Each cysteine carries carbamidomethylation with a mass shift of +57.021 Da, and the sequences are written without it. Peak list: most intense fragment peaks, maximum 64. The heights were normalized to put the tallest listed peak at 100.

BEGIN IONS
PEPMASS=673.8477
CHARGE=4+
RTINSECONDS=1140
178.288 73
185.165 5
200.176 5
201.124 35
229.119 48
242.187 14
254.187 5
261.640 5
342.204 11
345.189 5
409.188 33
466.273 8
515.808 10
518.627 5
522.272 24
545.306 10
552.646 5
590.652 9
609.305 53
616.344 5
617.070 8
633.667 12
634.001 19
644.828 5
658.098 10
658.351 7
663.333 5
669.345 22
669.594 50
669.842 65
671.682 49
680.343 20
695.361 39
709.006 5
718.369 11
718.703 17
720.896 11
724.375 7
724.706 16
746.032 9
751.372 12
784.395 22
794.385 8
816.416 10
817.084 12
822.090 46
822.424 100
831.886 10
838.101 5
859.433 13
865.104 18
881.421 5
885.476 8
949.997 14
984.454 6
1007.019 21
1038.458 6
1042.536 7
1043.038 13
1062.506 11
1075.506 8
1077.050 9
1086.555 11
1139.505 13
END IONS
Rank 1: VEIVKPQHVICHLTDENASISM[+15.9949]R (prob. 99%)
Modified residues: oxidation on M22 | Monoisotopic mass: 2691.3473 Da | Precursor error: +5.4 ppm | Matched intensity: 80% | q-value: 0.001 | Neutral mass: 2691.362 Da | Order not shown by the fragments: P6-H8, I10-H12, S21-R23
Fragment annotation:
a2 201.124
b2 229.119
y4 2+ 261.640
b3 342.204
y3-CH4SO 345.189
y3 409.188
b8 2+ 466.273
b9 2+ 515.808
b13 3+ 518.627
y4 522.272
y5-CH4SO 545.306
b15 3+ 590.652
y5 609.305
y6-CH4SO 616.344
b16 3+ 633.667
b16 3+ isotope 634.001
precursor-H2O 4+ 669.345
precursor-NH3 4+ 669.594
precursor-NH3 4+ isotope 669.842
b17 3+ 671.682
y6 680.343
b18 3+ 695.361
b12 2+ 720.896
b19 3+ 724.375
b19 3+ isotope 724.706
y19 3+ 751.372
y20 3+ 784.395
y7 794.385
y21 3+ 822.090
y21 3+ isotope 822.424
y14 2+ 831.886
y8-CH4SO 859.433
y22 3+ 865.104
y15 2+ 881.421
b15 2+ 885.476
b16 2+ 949.997
b17 2+ 1007.019
y9 1038.458
b18 2+ 1042.536
b18 2+ isotope 1043.038
y18 2+ 1062.506
y10-CH4SO 1075.506
b19-H2O 2+ 1077.050
y10 1139.505

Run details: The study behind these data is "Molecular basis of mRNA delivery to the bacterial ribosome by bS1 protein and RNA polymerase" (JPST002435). Source organism: Escherichia coli. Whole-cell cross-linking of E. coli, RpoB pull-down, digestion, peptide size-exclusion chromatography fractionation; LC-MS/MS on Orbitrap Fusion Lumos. Sample details: fraction: peptide SEC fraction 5. The digestion used trypsin. Fragmentation was carried out by HCD, with Orbitrap Fusion Lumos as the instrument.